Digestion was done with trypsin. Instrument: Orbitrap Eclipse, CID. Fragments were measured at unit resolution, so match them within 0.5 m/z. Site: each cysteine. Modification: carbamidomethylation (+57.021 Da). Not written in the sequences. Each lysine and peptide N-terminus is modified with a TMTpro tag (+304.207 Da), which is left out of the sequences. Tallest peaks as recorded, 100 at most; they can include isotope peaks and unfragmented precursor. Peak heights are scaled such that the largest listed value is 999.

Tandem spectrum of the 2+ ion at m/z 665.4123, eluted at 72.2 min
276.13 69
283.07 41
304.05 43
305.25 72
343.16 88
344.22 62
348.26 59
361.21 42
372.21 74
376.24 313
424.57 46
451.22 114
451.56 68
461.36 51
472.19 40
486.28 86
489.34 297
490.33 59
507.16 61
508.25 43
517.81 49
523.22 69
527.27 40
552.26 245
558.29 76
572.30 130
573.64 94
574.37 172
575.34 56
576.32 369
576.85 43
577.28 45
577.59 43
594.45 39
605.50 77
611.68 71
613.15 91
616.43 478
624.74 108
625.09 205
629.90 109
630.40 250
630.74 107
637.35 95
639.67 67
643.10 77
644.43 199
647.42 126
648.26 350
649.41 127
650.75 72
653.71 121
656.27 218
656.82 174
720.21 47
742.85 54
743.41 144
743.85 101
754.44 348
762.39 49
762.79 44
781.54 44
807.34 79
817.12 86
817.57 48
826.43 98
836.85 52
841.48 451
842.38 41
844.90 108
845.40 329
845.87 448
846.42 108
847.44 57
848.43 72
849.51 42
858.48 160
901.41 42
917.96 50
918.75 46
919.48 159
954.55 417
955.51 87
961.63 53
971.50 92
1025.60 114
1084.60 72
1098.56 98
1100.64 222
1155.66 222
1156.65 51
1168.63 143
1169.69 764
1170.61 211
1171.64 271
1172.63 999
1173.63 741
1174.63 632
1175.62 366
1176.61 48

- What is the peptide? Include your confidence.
  1. ALSPGQLLAR, 0.99

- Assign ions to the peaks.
  a1 = 348.26, b1 = 376.24, a2 = 461.36, b2 = 489.34, b2 M+1 = 490.33, b3-H2O = 558.29, b3 = 576.32, precursor-H2O++ = 656.27, y7 = 754.44, y8 = 841.48, y8 M+1 = 842.38, b6 = 858.48, y9 = 954.55, y9 M+1 = 955.51, b7 = 971.50, b8 = 1084.60, b9 = 1155.66, b9 M+1 = 1156.65

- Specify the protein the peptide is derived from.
  ATPase (KY5_1286, A0A291Q4A4), residues 212 to 221.

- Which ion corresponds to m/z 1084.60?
  m/z 1084.60, ion b8, the first 8 residues (ALSPGQLL), charge 1+.